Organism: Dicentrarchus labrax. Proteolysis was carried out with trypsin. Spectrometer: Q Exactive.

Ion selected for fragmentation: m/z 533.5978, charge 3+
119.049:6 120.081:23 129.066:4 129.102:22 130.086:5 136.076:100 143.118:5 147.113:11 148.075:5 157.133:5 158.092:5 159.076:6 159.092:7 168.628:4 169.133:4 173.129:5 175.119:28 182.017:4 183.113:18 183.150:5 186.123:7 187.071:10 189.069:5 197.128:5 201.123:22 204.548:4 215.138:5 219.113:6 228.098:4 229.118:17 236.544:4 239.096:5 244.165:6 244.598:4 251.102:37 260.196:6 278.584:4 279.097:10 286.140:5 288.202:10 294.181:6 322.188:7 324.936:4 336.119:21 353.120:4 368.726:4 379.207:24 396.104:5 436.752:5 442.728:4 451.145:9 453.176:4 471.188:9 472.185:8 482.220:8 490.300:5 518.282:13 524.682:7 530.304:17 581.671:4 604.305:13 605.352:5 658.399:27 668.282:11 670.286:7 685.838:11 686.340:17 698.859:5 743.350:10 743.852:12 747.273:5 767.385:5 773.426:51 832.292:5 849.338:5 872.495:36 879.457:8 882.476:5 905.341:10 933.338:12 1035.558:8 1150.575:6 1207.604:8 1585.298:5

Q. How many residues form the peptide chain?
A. Number of residues: 13.

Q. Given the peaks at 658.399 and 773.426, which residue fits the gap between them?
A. The observed gap, 115.027, agrees with the residue mass of aspartate (D), 115.027.

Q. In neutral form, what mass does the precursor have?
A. 1597.772 Da, the result of (m/z minus 1.00728) times 3.

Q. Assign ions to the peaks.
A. 175.119 y1+ +R; 288.202 y2+ +I; 530.304 y4+ +NQ; 658.399 y5+ +K; 773.426 y6+ +D; 872.495 y7+ +V; 436.752 y7++; 1035.558 y8+ +Y; 518.282 y8++; 1150.575 y9+ +D; 1207.604 y10+ +G; 604.305 y10++; 685.838 y11++ +Y; 743.350 y12++ +D; 229.118 b2+ +ID; 158.092 y1-NH3+; 201.123 a2+; 251.102 int(DY-CO); 279.097 int(DY); 336.119 int(DYG); 451.145 int(DYGD); 136.076 Imm-Y; 686.340 y11++ 13C; 743.852 y12++ 13C

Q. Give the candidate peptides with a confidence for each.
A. IDYGDYVDKNQIR
Certainty: 99%

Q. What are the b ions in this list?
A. b2.

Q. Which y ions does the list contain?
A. y1, y2, y4, y5, y6, y7, y8, y9, y10, y11 and y12.

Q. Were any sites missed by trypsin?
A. 1 skipped, after K9.